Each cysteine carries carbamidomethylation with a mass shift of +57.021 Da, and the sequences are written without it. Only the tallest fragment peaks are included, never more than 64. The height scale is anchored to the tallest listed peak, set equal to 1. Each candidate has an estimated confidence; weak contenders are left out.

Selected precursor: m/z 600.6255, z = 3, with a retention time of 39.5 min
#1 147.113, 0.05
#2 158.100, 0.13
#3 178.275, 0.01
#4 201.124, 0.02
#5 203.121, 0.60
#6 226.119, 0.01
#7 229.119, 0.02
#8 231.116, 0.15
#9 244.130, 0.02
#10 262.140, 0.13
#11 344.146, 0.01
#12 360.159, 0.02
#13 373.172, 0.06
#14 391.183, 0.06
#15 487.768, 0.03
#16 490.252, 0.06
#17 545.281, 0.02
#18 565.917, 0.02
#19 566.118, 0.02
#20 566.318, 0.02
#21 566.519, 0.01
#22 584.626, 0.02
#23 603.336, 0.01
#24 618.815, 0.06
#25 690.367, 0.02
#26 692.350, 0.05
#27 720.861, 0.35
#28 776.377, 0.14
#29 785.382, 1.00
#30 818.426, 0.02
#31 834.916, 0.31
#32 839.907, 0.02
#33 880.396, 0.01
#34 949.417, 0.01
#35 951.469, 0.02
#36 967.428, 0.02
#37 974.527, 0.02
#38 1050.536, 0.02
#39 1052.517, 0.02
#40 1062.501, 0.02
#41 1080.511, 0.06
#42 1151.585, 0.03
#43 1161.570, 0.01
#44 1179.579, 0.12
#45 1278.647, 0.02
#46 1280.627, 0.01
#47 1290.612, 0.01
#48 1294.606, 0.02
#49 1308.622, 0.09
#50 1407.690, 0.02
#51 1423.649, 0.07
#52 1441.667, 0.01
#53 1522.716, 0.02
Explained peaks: 147.113: y1, 201.124: SI internal, 203.121: a2, 229.119: VE internal, 231.116: b2, 244.130: y2-H2O, 262.140: y2, 344.146: VED internal, 360.159: b3, 373.172: y3-H2O, 391.183: y3, 487.768: y9++, 490.252: y4, 545.281: y10++, 603.336: y5, 618.815: y11++, 690.367: y6, 692.350: y12++, 720.861: y13++, 776.377: y14-H2O++, 785.382: y14++, 818.426: y8, 834.916: y15++, 974.527: y9
Top hit: MVEGFFDRGASIVEDK
Certainty: 0.99
Modifications: none; Chemical formula: C79H122N20O26S; Calculated monoisotopic mass: 1798.8560 Da; Backbone bonds with an ion: 14 of 15; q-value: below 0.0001; Order not fixed by the main ion series: G9-A10

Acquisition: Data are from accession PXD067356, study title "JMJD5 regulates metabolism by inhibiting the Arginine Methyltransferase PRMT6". The study covers Homo sapiens and Mus musculus. Sample conditions: genotype: JMJD5 catalytically dead mutant. The digesting enzyme was trypsin. Mass spectrometer: Orbitrap Fusion Lumos. Fragmentation method: HCD.